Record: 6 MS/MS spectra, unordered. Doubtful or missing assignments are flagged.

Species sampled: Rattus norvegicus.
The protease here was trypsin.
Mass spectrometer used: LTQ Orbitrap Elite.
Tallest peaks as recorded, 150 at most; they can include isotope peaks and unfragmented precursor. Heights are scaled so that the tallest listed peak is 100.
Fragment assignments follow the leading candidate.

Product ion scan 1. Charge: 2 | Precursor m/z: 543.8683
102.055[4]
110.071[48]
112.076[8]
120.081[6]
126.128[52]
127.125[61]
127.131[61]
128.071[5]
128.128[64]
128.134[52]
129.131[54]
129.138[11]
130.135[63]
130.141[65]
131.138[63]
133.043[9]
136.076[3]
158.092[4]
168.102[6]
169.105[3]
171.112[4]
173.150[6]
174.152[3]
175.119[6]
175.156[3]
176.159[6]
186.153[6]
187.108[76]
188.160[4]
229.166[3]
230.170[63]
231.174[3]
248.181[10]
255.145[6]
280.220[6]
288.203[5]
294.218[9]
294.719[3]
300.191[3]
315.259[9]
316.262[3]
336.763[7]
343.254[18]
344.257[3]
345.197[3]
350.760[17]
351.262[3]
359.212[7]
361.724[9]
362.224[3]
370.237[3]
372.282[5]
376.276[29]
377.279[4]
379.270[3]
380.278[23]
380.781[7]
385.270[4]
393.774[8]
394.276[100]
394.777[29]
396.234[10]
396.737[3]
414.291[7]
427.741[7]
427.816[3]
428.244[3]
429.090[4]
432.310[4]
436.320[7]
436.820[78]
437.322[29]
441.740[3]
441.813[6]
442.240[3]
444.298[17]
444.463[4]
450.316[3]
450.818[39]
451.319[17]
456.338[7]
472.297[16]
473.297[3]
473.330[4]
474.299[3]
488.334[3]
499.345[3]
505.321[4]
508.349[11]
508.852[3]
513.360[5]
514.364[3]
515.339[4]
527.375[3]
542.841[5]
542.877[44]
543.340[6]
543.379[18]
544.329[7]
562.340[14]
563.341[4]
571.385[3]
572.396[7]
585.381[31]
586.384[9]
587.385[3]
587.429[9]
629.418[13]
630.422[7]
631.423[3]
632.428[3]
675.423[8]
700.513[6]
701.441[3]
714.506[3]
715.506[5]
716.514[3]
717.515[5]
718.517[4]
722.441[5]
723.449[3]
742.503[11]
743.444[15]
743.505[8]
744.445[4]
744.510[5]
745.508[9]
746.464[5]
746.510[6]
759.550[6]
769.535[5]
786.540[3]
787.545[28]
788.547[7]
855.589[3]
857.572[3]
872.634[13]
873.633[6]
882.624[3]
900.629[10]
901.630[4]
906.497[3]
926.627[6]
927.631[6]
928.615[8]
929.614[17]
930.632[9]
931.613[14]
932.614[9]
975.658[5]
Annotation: nothing assigned
Suggested sequence: no peptide assigned

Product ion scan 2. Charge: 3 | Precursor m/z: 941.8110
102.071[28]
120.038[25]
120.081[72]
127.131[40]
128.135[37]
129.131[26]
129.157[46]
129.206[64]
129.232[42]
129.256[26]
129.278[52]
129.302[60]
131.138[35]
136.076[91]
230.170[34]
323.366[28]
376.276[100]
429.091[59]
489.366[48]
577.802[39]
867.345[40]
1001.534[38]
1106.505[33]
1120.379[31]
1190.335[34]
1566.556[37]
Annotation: nothing assigned
Suggested sequence: unidentified

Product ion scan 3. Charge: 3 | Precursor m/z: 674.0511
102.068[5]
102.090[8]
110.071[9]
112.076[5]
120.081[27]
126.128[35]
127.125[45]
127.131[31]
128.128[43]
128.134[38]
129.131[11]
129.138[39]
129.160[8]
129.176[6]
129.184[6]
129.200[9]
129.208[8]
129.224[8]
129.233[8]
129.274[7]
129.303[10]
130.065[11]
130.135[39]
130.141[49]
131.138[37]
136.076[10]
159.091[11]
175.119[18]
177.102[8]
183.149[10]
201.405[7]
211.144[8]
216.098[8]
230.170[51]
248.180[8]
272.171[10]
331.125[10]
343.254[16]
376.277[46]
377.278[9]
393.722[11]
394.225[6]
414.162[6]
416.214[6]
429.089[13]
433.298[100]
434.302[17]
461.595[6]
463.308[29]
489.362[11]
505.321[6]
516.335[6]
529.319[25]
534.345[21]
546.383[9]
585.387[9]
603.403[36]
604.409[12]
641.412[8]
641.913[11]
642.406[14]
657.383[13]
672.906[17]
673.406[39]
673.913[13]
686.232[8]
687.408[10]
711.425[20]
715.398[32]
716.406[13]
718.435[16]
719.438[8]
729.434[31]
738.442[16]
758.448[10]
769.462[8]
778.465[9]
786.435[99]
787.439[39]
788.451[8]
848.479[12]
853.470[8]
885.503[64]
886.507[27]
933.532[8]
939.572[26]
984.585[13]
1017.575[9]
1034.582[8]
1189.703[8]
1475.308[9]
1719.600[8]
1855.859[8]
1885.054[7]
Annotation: 376.277 -> y1+ +K[TMT6plex], 463.308 -> y2+ +S, 534.345 -> y3+ +A, 738.442 -> y5+ +GF, 585.387 -> b3+ +[TMT6plex]-ELL, 642.406 -> b4+ +G, 729.434 -> b5+ +S, 939.572 -> b7+ +PL, 516.335 -> y3-H2O+, 711.425 -> b5-H2O+, 120.081 -> immonium F, 230.170 -> cleaved tag, 126.128 -> reporter, 127.125 -> reporter, 127.131 -> reporter, 128.128 -> reporter, 128.134 -> reporter, 129.131 -> reporter, 129.138 -> reporter, 130.135 -> reporter, 130.141 -> reporter, 131.138 -> reporter, 377.278 -> y1+ 13C
Suggested sequence: [TMT6plex]-ELLGSPLVENGFASK[TMT6plex] via the M+1 peak (90%)
Bonds covered: 8 of 14

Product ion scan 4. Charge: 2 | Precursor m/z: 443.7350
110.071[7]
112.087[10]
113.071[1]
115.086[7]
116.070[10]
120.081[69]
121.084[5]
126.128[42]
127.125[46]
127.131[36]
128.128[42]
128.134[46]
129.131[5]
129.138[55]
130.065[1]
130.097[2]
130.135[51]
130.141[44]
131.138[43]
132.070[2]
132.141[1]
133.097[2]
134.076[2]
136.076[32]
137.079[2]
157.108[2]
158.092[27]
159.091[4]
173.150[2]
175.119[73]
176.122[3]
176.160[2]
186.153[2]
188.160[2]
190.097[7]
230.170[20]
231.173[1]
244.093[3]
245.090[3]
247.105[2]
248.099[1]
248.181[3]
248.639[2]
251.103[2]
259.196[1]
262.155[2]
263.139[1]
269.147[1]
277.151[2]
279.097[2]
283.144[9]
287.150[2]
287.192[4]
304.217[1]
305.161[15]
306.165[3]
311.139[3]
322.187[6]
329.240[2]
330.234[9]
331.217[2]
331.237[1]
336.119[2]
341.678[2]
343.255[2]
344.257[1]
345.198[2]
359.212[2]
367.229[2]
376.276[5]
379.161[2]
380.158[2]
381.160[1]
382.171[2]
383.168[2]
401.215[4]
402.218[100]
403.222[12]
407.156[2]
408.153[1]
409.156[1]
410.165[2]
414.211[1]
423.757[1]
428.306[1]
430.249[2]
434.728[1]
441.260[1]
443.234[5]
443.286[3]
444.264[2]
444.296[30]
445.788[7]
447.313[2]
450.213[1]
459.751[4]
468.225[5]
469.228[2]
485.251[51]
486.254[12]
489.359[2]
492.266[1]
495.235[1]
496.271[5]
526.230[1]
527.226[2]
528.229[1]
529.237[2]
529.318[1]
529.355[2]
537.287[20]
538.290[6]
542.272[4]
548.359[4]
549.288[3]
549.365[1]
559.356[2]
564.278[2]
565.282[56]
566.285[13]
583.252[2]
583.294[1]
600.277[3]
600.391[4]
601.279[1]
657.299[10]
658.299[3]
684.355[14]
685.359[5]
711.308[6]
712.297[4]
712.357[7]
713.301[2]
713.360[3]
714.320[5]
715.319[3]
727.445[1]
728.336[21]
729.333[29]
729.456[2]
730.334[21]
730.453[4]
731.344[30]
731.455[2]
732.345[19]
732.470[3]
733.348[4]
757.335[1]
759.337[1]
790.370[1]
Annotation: nothing assigned
Suggested sequence: unassigned

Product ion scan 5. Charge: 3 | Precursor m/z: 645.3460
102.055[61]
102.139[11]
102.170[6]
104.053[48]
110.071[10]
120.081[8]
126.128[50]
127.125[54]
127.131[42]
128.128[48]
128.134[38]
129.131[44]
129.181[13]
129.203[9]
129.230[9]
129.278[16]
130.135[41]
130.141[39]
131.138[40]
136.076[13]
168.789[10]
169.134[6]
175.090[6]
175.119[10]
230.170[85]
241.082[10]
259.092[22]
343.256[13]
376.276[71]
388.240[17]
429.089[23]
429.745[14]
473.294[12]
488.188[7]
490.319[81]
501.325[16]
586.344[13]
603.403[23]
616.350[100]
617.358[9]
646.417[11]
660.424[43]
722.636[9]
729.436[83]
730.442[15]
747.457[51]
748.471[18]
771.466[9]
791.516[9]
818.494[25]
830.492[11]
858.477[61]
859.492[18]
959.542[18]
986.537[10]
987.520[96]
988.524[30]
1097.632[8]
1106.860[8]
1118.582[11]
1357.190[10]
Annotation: nothing assigned
Suggested sequence: unidentified

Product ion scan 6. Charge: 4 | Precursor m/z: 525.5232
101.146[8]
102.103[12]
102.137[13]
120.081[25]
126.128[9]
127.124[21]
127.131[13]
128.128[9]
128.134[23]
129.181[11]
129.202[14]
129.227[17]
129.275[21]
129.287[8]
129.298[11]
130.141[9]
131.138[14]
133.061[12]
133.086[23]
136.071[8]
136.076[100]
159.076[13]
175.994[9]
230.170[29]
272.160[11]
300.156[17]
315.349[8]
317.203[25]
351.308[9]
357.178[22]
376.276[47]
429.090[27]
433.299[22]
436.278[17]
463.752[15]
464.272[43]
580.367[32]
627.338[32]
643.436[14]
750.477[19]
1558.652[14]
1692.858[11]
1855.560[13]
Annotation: nothing assigned
Suggested sequence: no peptide assigned